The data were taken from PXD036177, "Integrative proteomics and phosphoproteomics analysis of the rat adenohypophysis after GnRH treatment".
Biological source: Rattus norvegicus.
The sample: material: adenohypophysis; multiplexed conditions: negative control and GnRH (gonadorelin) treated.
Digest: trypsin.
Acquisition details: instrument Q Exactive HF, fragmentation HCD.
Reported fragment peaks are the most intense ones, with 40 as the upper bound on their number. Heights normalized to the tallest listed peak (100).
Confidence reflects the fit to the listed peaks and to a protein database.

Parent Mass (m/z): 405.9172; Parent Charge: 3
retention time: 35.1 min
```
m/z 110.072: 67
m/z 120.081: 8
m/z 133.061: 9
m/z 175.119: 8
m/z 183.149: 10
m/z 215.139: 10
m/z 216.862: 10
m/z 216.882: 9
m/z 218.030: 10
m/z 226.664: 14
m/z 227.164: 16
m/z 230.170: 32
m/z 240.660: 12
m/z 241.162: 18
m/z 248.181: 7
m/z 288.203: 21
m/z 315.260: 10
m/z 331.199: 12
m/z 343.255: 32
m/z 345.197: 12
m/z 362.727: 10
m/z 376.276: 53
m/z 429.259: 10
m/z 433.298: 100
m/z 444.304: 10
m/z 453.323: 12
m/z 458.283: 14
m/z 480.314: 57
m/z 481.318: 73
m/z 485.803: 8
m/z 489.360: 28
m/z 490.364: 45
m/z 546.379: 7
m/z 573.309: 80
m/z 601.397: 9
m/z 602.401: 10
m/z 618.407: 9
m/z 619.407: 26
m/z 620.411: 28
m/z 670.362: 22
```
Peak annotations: [(376.276, "y1"), (433.298, "y2"), (546.379, "y3"), (345.197, "b1"), (458.283, "b2"), (573.309, "b3"), (670.362, "b4"), (230.170, "cleaved tag")]
Top hit: [TMT6plex]-DLDPIGK[TMT6plex] 99%
Modifications: a TMT 6/10/11-plex tag on the N-terminus and a TMT 6/10/11-plex tag on K7
Molecular formula: C49[13C]8H96N10[15N]2O16
Calculated monoisotopic mass: 1214.7276 Da
Share of listed intensity explained: 34%
Bond coverage: 6 of 6
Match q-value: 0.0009
Neutral mass: 1214.730 Da
Order taken from the database: none